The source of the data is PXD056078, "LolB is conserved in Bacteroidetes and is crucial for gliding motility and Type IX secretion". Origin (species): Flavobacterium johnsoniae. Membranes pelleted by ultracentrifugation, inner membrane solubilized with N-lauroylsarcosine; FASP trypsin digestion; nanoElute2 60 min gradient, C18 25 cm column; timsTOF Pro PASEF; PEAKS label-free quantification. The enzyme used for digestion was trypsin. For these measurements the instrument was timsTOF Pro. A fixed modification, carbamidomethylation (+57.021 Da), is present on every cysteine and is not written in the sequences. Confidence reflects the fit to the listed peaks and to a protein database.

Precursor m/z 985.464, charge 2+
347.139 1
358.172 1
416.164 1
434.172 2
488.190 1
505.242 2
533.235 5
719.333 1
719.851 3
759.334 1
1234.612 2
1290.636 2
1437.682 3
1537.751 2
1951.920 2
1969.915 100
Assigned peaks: 1290.64: y12; 1437.68: y13 +F; 434.17: b5; 533.24: b6 +V; 719.33: b14++; 416.16: b5-H2O; 505.24: a6; 1969.92: precursor
Possible sequences: {"SSGAMVFGDVNDKESEVAK": 0.60}
Precursor neutral mass: 1968.913 Da